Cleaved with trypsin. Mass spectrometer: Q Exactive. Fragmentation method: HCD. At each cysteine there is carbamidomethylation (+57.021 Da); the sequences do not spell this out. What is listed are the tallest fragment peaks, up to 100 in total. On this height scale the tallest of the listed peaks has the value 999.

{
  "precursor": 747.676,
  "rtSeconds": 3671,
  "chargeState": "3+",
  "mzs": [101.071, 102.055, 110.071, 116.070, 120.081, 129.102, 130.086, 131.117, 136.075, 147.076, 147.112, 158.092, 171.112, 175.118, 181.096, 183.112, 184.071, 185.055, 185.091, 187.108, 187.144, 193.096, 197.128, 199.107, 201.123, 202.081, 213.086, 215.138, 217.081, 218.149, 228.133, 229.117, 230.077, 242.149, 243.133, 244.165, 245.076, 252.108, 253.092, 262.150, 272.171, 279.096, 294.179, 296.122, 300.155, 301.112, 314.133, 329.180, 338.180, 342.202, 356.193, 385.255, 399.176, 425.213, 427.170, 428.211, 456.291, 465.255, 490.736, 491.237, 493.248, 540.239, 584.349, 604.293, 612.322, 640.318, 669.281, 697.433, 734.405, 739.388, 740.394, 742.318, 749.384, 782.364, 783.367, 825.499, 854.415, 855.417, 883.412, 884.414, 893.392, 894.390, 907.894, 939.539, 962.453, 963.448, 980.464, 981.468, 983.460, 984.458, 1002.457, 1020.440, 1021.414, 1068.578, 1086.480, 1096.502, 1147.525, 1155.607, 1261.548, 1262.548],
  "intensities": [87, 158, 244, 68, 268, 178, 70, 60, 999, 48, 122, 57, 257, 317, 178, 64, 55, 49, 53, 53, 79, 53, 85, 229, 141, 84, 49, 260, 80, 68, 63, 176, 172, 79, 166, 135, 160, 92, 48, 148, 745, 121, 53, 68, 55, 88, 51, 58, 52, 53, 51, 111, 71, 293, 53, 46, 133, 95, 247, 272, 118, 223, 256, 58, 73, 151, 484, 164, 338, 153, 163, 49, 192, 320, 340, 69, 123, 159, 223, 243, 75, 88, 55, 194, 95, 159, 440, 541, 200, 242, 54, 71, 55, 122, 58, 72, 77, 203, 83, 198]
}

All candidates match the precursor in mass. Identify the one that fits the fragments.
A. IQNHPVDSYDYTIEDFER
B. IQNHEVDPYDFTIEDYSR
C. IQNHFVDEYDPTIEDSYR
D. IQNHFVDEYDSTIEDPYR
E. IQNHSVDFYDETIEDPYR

Candidate C.

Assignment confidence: 99%
Assigned peaks: y1 = 175.12, y2 = 338.18, y3 = 425.21, y4 = 540.24, y5 = 669.28, y6 = 782.36, y7 = 883.41, y8 = 980.46, y8++ = 490.74, b2 = 242.15, b3 = 356.19, b4 = 493.25, b5 = 640.32, b6 = 739.39, b7 = 854.42, b8 = 983.46, b10 = 1261.55, y1-NH3 = 158.09, y8-H2O = 962.45, a4 = 465.26, a5 = 612.32, internal-DPT-H2O = 296.12, internal-DPT = 314.13, internal-NHF = 399.18, imm. Q = 101.07, imm. E = 102.06, imm. H = 110.07, imm. F = 120.08, imm. Y = 136.08, y8++ isotope = 491.24, y7 isotope = 884.41, y8 isotope = 981.47, b8 isotope = 984.46